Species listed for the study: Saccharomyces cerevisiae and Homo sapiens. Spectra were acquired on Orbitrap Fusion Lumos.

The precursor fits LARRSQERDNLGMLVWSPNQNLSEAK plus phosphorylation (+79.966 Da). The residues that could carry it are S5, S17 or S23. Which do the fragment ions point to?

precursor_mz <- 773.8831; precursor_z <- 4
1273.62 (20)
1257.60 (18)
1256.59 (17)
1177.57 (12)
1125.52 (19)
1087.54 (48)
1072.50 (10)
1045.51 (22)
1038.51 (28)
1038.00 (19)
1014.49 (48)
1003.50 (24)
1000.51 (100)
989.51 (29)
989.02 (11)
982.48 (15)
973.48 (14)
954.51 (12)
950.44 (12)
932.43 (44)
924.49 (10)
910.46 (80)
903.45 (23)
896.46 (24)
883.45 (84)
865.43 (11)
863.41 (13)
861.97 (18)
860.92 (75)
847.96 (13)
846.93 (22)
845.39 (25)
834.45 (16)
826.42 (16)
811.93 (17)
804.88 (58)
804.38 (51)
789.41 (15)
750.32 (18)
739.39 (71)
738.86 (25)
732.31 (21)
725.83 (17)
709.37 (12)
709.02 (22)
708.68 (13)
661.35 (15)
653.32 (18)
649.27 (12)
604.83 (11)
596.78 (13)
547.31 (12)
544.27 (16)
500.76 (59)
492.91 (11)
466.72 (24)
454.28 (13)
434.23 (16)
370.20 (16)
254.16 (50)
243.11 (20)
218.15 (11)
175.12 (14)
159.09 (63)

The peptide is LARRS[Phospho]QERDNLGMLVWSPNQNLSEAK, with the modification on S5. What is seen for b13++ at 804.38, b14++ at 860.92 and b15++ at 910.46 fits S5 and does not fit S17. A modification at S5 accounts for b14++ at 860.92, b15++ at 910.46 and y9+ at 1000.51, whereas one at S23 does not.

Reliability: confident
Annotation: 1000.51 [y9+] | 910.46 [b15++] | 860.92 [b14++] | 159.09 [Imm-W] | 500.76 [y9++] | 804.88 [b13++ 13C] | 804.38 [b13++] | 1087.54 [y10+] | 1038.51 [b17-NH3++] | 738.86 [b12++] | 1003.50 [b16++] | 903.45 [y8+] | 243.11 [internal NQ] | 1273.62 [y11+] | 1038.00 [b17-H2O++] | 1257.60 [y11-NH3+ 13C] | 1256.59 [y11-NH3+] | 811.93 [b14-H3PO4++] | 544.27 [y10++] | 434.23 [y4+] | 661.35 [y6+] | 789.41 [y7+] | 596.78 [b9++] | 954.51 [b16-H3PO4++] | 547.31 [y5+] | 492.91 [b12+++] | 218.15 [y2+]